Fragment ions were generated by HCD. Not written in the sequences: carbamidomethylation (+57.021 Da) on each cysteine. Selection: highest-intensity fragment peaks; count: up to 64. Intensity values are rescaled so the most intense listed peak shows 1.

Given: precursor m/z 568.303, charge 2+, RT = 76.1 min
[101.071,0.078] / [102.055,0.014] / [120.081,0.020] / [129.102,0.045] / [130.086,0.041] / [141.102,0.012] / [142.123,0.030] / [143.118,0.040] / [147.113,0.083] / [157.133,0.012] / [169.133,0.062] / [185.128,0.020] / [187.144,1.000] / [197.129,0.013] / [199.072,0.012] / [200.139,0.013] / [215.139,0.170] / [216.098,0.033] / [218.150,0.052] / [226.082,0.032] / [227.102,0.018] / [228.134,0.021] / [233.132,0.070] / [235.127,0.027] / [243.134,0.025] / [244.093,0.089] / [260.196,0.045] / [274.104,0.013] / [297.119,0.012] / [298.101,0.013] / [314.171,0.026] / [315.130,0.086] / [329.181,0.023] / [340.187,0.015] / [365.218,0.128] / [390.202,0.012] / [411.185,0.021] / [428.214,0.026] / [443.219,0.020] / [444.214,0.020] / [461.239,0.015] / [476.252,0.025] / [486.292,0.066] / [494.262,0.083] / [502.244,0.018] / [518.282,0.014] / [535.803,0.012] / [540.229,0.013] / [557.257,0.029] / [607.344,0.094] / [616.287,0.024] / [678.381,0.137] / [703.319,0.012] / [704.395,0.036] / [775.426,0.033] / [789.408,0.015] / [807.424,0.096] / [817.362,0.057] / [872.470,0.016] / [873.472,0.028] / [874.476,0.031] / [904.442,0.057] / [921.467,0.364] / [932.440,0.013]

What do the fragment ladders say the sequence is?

At charge 2+, a precursor m/z of 568.303 gives a neutral mass of 1134.591 Da.

y series, read from the C-terminus, starting from water plus a proton (19.018):
y1 147.113: +128.095 = K
y2 218.150: +71.037 = A
y3 365.218: +147.068 = F
y4 494.262: +129.044 = E
y5 607.344: +113.082 = L/I
y6 678.381: +71.037 = A
y7 807.424: +129.043 = E
y8 921.467: +114.043 = N
From the last y ion to the whole peptide (MH+): 214.13 = possibly L/I + T (order not shown)

b ladder from the N-terminus, baseline proton = 1.007:
b2 215.139: +214.132 = possibly L/I + T (order not shown)
b3 329.181: +114.042 = N

Putting the steps together: <gap 214.132>NEALEFAK. This is not a full sequence. L = Leu or Ile.

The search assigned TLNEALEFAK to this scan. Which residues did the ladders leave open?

TL accounts for the 214.132 gap (calc. 214.132).
Whole peptide: calculated 1134.592 Da, measured 1134.591.

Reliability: 0.99
Peaks accounted for: 187.144: a2, 921.467: y8, 215.139: b2, 678.381: y6, 365.218: y3, 807.424: y7, 607.344: y5, 244.093: int NE, 315.130: int NEA, 494.262: y4, 147.113: y1, 904.442: y8-NH3, 218.150: y2, 129.102: y1-H2O, 130.086: y1-NH3, 216.098: int NE-CO, 226.082: int NE-H2O, 428.214: int LNEA, 314.171: int EAL, 476.252: y4-H2O, 243.134: int LE, 329.181: b3, 228.134: int LN, 185.128: int AL, 120.081: imm F, 461.239: y8 2+, 789.408: y7-H2O, 102.055: imm E, 197.129: b2-H2O, 200.139: y2-H2O, 390.202: int LEF, 297.119: int NEA-H2O, 157.133: int AL-CO